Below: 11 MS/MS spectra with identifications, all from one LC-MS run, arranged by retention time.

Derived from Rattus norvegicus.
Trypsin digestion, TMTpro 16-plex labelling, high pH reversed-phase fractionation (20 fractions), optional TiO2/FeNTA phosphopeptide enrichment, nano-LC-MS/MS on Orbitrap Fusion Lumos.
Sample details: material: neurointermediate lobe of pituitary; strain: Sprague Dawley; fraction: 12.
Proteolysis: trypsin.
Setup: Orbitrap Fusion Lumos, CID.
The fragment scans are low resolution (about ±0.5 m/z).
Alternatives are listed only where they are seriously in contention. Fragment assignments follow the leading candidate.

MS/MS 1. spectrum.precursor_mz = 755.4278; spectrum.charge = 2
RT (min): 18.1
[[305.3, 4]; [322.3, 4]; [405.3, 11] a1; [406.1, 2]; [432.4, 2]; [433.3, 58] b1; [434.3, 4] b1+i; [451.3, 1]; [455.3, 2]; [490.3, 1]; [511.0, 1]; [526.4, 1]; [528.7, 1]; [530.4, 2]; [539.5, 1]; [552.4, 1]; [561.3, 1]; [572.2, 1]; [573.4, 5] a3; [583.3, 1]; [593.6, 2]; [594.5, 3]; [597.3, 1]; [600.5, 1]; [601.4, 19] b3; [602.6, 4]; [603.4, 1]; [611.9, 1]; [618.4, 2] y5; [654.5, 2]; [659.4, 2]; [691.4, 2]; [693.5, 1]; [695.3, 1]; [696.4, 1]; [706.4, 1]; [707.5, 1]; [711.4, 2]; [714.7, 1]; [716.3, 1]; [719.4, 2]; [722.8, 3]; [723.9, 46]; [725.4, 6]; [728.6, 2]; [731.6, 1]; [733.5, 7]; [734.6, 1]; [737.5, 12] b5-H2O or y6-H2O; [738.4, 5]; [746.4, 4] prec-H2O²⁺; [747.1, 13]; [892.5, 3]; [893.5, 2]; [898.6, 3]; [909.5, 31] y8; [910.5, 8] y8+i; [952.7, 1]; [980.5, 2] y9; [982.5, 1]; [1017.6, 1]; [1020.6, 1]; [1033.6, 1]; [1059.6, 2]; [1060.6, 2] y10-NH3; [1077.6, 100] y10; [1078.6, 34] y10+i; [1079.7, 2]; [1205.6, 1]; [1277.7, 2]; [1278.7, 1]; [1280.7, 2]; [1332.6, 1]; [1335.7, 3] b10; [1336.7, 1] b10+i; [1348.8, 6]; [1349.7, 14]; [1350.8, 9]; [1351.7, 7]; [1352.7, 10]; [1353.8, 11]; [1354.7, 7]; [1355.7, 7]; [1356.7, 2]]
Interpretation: (tmtpro)-QPAPGHQTTLR
ID confidence: very high, 99%
Mods: a TMTpro tag on the N-terminus; Theoretical neutral mass: 1508.8384 Da; Matched intensity: 55%

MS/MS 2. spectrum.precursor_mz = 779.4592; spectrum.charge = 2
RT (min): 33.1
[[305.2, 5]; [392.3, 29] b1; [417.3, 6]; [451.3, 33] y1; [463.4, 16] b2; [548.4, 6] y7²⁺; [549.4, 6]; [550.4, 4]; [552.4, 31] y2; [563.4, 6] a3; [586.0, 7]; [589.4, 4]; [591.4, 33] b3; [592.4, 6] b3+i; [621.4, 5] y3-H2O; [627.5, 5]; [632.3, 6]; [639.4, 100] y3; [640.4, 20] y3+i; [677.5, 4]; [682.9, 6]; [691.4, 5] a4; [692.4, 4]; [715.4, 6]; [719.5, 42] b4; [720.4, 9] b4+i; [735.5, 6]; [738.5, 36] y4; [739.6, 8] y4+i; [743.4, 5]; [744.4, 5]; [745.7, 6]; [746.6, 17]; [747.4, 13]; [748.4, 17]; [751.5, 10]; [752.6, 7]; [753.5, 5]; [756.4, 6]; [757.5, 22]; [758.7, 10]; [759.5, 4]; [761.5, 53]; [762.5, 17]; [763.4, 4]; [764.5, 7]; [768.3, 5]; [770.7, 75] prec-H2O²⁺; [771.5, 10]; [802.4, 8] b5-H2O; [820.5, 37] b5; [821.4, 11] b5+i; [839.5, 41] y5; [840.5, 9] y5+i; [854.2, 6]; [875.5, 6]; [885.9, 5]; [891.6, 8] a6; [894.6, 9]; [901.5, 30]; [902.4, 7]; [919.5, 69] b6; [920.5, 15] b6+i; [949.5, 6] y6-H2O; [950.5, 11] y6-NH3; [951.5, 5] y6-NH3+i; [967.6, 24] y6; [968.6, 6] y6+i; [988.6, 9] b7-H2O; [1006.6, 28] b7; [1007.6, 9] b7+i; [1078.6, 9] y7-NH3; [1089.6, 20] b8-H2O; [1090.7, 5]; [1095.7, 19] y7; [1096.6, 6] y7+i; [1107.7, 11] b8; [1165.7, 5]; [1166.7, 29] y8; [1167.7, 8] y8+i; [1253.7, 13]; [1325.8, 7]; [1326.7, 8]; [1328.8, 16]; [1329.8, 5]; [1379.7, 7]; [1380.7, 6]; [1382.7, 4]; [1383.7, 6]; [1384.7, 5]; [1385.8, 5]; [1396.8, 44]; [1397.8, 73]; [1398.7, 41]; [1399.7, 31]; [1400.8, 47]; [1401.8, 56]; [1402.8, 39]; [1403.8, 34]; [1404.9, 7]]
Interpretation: (tmtpro)-SAQQTVSTK(tmtpro)
ID confidence: very high, 99%
Mods: a TMTpro tag on the N-terminus and a TMTpro tag on K9; Theoretical neutral mass: 1556.9019 Da; Matched intensity: 51%

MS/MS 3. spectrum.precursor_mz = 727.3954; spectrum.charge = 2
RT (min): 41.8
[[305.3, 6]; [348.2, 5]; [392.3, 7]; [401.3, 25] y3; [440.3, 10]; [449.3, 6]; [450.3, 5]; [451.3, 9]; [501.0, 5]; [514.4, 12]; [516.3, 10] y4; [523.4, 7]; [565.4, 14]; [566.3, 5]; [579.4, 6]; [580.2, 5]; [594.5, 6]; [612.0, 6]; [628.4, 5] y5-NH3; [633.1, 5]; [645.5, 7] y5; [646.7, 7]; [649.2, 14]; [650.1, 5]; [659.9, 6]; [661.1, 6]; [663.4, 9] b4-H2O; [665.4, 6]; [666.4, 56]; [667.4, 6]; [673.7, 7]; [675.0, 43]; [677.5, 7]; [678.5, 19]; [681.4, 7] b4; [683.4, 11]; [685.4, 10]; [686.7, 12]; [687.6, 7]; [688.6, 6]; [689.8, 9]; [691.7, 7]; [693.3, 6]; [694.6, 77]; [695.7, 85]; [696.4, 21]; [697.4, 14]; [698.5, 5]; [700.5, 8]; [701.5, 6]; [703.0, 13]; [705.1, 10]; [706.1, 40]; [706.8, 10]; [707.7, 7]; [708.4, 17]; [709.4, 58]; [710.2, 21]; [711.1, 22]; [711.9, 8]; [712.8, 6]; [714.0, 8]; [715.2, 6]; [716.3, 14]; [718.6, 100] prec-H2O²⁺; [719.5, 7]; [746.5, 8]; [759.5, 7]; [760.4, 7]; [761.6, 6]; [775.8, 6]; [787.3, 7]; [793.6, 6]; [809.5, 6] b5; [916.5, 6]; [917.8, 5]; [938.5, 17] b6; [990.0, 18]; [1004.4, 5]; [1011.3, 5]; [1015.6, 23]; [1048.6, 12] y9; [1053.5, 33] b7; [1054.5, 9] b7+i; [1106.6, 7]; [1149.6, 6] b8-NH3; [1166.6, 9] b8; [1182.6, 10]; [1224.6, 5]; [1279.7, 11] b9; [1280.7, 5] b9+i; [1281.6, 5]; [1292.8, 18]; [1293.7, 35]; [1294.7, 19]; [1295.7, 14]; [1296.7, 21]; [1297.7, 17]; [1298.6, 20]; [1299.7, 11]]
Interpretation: (tmtpro)-TSSTQEDIIR
ID confidence: high, 90%
Mods: a TMTpro tag on the N-terminus; Theoretical neutral mass: 1452.7745 Da; Matched intensity: 20%

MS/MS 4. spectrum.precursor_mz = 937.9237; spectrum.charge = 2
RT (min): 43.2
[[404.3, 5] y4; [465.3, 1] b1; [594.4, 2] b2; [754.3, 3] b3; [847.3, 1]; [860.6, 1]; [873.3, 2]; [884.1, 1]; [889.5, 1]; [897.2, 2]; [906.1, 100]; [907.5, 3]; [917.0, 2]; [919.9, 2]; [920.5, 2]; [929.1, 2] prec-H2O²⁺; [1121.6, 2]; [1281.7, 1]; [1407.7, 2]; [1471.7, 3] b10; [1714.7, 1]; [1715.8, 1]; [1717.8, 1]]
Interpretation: (tmtpro)-C(cam)EC(cam)PSGM(ox)TLDATGR
ID confidence: high, 90%
Mods: a TMTpro tag on the N-terminus, carbamidomethylation on C1, carbamidomethylation on C3 and oxidation on M7; Theoretical neutral mass: 1873.8293 Da; Matched intensity: 11%

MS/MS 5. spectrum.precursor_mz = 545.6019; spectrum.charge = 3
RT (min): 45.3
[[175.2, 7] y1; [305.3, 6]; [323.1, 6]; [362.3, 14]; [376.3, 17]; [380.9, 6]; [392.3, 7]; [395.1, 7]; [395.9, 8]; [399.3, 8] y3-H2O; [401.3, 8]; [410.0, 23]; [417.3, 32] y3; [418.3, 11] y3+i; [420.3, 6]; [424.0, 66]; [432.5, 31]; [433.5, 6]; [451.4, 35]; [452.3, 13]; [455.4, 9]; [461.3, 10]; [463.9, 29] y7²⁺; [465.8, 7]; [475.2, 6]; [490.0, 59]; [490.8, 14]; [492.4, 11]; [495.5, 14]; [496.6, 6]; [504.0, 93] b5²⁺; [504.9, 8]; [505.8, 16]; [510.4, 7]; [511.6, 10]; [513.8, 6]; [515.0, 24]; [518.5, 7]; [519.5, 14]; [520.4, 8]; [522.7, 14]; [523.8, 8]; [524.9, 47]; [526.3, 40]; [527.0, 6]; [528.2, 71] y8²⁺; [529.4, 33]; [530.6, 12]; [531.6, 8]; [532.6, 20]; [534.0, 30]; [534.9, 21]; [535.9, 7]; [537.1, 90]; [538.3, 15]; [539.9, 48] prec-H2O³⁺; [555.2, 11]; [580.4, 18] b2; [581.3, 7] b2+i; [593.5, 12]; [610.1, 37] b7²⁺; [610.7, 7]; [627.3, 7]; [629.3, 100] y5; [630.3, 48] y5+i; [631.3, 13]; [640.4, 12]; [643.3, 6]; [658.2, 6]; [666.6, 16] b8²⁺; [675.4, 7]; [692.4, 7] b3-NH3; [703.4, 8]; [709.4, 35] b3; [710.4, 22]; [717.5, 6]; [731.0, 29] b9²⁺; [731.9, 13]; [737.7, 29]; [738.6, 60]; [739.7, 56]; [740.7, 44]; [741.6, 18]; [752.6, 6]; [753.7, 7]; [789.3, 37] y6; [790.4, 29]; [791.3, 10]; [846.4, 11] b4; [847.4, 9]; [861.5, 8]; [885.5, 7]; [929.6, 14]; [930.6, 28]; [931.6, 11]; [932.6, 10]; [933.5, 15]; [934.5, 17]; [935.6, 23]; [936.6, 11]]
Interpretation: (tmtpro)-FQEHC(cam)PDLER
ID confidence: very high, 99%
Mods: a TMTpro tag on the N-terminus and carbamidomethylation on C5; Theoretical neutral mass: 1633.7843 Da; Matched intensity: 32%

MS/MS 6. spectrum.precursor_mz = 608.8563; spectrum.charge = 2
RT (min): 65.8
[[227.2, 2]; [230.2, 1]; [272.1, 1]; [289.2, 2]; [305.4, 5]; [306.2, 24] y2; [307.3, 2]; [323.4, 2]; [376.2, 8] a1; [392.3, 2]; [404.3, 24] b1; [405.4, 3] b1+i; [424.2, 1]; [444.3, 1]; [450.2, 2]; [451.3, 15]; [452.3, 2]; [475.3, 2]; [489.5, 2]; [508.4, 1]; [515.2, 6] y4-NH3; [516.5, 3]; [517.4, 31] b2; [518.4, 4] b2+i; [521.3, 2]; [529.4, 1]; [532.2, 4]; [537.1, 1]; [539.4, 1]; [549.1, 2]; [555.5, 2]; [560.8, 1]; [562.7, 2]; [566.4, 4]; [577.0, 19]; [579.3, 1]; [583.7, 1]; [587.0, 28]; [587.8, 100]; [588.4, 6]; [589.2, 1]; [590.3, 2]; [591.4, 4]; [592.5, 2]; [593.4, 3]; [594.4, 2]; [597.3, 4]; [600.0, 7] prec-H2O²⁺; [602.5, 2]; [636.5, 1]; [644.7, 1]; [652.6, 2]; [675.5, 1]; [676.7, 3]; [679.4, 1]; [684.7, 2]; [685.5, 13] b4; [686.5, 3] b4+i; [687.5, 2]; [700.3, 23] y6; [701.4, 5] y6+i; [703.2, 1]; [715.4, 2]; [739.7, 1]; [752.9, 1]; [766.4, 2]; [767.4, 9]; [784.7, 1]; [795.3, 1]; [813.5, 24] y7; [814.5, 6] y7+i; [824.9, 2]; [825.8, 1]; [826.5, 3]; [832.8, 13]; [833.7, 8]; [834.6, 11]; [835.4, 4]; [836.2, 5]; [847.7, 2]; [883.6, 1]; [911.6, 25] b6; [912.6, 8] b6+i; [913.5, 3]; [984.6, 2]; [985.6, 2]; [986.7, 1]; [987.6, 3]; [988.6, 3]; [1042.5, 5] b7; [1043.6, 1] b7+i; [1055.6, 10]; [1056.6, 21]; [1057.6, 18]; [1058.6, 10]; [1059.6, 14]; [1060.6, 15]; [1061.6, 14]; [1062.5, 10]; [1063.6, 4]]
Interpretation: (tmtpro)-VIPAPEMR
ID confidence: high, 90%
Mods: a TMTpro tag on the N-terminus; Theoretical neutral mass: 1215.6970 Da; Matched intensity: 32%

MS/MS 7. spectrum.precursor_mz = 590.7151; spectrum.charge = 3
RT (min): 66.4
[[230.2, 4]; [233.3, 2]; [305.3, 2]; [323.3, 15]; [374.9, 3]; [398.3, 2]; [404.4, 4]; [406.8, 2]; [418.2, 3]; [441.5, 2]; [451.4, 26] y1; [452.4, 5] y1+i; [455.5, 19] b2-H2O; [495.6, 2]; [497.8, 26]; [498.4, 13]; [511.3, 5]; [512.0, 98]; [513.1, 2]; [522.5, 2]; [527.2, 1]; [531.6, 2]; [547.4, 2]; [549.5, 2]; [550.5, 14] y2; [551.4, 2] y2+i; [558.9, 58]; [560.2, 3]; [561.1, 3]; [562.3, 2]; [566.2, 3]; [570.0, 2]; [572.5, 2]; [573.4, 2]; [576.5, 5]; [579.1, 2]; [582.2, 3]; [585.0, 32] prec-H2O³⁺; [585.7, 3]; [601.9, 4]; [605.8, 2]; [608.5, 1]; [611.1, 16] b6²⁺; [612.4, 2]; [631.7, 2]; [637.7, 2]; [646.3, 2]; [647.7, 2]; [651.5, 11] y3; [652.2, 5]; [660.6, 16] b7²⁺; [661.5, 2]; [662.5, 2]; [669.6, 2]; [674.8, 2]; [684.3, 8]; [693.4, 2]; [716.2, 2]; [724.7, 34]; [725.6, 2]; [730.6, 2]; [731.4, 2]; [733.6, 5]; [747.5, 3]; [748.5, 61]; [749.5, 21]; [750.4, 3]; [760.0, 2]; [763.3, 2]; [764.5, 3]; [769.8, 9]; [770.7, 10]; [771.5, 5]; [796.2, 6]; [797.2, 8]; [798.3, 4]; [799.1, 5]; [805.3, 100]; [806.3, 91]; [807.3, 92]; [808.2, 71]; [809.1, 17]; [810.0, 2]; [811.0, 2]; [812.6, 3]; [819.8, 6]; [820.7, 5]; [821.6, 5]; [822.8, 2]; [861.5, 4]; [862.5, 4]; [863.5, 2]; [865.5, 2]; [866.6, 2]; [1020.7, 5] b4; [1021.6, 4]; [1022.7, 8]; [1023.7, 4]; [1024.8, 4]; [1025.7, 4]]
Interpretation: (tmtpro)-APDK(tmtpro)VTVK(tmtpro)
ID confidence: high, 85%
Mods: a TMTpro tag on the N-terminus, a TMTpro tag on K4 and a TMTpro tag on K8; Theoretical neutral mass: 1769.1233 Da; Matched intensity: 13%

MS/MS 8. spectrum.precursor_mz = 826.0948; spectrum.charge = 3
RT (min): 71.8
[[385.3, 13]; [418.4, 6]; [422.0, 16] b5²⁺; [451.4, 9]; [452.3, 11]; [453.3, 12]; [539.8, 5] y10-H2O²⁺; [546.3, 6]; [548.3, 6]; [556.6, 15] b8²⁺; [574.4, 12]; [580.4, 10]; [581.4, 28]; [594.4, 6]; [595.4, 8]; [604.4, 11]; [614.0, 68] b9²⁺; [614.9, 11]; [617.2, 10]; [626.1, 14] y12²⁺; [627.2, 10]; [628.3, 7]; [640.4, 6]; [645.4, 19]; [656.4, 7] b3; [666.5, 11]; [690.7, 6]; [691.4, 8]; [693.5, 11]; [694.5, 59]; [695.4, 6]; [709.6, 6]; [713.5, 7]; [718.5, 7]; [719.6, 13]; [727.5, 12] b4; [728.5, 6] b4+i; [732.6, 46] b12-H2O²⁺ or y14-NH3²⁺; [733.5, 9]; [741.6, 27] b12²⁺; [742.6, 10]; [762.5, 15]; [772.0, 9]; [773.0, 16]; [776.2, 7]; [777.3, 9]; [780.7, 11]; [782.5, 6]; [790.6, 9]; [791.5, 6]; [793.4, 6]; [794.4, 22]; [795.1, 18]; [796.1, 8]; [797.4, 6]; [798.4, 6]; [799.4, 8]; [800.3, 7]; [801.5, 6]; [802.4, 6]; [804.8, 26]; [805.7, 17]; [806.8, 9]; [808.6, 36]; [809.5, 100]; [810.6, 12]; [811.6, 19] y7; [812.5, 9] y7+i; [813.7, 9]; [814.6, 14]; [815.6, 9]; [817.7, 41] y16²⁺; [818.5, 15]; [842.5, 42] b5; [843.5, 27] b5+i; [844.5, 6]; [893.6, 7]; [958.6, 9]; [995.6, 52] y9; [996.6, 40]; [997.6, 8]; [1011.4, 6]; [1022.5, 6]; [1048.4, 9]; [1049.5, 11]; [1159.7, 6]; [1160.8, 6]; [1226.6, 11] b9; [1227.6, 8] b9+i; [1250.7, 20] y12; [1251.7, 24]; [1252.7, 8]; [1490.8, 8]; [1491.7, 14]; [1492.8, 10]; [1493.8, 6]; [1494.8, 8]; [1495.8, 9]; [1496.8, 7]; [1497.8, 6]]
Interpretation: (tmtpro)-TLHADPGDDPGTPSPSPEIIR
ID confidence: very high, 99%
Mods: a TMTpro tag on the N-terminus; Theoretical neutral mass: 2475.2566 Da; Matched intensity: 31%

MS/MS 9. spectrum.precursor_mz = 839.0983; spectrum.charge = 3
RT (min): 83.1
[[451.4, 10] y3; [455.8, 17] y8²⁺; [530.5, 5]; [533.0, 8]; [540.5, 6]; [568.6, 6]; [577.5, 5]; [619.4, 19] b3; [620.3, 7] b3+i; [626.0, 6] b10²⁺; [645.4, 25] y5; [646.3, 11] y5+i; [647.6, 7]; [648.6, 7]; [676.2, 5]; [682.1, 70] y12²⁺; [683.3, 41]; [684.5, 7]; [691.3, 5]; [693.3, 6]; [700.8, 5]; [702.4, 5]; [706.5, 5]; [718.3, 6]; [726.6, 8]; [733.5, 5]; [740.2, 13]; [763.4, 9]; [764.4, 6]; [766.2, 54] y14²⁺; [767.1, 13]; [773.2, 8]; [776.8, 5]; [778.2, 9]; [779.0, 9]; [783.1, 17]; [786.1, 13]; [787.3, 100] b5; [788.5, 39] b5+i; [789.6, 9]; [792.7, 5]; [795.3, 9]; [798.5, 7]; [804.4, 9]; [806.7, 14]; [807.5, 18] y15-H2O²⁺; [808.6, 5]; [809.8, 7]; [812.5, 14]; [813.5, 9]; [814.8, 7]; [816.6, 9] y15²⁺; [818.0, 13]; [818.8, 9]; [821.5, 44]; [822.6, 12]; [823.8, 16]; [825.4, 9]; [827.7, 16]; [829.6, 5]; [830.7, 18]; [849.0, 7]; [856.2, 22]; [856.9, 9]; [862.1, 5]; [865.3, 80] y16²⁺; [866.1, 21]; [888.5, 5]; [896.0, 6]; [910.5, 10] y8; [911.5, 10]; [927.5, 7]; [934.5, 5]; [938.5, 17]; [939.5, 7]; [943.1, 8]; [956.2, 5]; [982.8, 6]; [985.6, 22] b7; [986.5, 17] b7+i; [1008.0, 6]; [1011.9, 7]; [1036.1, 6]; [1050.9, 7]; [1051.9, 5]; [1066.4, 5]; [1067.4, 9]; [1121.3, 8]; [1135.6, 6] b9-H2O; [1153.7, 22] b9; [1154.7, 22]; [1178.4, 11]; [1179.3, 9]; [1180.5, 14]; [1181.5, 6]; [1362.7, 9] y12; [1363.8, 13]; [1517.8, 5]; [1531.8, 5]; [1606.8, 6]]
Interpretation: (tmtpro)-EANPAPTPAPPEEPPAPPEFR
ID confidence: high, 90%
Mods: a TMTpro tag on the N-terminus; Theoretical neutral mass: 2514.2715 Da; Matched intensity: 42%

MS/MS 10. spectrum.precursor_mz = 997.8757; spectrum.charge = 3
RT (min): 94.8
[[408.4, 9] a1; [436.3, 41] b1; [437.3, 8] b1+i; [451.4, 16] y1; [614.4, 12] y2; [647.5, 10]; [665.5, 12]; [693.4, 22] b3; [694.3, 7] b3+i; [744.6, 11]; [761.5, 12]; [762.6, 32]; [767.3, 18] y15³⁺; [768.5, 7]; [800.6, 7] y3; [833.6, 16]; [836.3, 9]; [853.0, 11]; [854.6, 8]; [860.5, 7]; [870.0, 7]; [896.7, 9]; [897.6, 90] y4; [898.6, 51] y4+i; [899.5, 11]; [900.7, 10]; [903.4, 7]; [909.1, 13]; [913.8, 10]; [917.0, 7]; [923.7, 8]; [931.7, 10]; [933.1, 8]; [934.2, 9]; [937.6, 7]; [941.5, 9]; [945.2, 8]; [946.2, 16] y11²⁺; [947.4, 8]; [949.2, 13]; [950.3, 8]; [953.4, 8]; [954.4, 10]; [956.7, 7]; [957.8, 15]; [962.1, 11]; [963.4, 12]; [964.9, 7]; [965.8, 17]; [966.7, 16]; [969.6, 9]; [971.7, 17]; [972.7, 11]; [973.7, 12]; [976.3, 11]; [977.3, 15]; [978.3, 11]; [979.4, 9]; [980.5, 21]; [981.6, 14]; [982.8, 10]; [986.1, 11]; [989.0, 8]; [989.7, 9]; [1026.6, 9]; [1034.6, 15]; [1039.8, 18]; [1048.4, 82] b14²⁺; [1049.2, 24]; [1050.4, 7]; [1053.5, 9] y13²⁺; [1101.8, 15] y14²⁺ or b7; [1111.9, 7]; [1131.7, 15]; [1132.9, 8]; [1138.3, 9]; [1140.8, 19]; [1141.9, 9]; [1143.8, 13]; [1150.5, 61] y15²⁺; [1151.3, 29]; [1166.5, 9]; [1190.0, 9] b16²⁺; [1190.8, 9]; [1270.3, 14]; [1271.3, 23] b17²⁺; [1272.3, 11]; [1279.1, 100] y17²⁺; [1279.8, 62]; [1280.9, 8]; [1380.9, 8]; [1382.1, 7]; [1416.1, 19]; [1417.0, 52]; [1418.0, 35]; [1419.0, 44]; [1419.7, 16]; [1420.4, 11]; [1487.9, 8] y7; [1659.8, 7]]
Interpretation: (tmtpro)-MPC(cam)PPLTGMSQGTK(tmtpro)PWYK(tmtpro)
ID confidence: very high, 99%
Mods: a TMTpro tag on the N-terminus, carbamidomethylation on C3, a TMTpro tag on K14 and a TMTpro tag on K18; Theoretical neutral mass: 2990.6002 Da; Matched intensity: 36%

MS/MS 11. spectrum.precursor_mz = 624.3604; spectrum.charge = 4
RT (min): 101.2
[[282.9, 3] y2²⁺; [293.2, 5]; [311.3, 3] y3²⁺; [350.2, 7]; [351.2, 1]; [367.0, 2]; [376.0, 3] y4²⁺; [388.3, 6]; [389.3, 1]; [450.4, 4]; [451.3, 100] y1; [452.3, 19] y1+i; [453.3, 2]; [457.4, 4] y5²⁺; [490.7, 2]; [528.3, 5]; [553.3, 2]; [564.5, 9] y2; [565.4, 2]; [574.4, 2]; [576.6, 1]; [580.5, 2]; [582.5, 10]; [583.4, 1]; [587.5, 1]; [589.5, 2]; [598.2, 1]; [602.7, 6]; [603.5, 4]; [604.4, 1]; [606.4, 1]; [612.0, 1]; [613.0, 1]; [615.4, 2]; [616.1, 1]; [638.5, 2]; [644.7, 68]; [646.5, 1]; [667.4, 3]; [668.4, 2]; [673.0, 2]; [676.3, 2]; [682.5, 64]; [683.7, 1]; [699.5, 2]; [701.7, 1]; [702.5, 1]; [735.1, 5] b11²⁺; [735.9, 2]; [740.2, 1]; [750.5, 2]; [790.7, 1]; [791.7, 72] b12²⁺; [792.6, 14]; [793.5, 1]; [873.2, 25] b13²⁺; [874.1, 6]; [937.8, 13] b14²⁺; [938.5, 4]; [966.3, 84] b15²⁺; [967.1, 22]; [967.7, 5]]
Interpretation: (tmtpro)-GQVLTSQELHALYEGLK(tmtpro)
ID confidence: very high, 99%
Mods: a TMTpro tag on the N-terminus and a TMTpro tag on K17; Theoretical neutral mass: 2493.4088 Da; Matched intensity: 54%